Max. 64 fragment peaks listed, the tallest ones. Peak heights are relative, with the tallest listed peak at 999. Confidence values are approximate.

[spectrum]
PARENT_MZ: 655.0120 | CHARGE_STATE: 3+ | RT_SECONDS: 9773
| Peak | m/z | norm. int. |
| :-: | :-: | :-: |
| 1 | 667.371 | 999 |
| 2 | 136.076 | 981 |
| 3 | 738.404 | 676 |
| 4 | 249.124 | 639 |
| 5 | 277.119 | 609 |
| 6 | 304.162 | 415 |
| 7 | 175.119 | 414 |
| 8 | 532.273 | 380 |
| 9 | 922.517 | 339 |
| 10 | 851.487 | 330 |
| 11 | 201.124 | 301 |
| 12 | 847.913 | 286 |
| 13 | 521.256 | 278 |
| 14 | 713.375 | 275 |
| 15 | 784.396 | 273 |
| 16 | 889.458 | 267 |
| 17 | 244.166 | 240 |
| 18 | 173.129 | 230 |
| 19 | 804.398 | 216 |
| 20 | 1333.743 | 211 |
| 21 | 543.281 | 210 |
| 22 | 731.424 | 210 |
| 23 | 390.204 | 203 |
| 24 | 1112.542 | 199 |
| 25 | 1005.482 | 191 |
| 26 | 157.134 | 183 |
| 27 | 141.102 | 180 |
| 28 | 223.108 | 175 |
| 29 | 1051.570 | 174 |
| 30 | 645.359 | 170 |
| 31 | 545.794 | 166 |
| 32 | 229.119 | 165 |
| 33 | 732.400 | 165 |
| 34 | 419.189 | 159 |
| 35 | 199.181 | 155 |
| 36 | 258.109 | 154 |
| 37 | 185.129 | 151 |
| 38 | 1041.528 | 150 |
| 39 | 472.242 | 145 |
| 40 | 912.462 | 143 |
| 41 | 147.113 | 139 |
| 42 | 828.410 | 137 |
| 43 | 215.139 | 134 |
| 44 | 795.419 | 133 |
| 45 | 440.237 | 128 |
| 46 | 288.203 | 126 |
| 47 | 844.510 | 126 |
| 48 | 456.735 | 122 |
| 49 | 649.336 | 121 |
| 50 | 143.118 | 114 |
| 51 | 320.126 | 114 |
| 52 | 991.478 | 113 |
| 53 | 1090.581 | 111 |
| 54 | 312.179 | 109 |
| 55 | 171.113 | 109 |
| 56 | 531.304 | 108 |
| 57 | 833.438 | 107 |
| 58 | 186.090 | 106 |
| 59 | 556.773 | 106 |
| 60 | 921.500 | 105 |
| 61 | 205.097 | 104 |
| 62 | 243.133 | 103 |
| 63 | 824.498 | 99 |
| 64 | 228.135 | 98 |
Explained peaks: 175.119: y1 | 312.179: y2 | 440.237: y3 | 667.371: y5 | 738.404: y6 | 851.487: y7 | 922.517: y8 | 1051.570: y9 | 889.458: y16++ | 784.396: b7 | 912.462: b8 | 456.735: b8++ | 521.256: b9++ | 1112.542: b10 | 556.773: b10++ | 649.336: prec-NH3+++ | 258.109: internal DAA
Peptide: K[Carbamidomethyl]PLMDAAQEAIANLQHR
Probability correct: 0.70
Alternatives: [Carbamidomethyl]-KPLMDAAQEAIANLQHR 0.15
Precursor neutral mass: 1962.014 Da

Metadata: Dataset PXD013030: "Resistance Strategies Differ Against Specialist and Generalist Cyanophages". Experimental condition: organism: Synechococcus; treatment: cyanophage infection. Enzyme: trypsin. Precursors were fragmented using HCD; instrument: Q Exactive.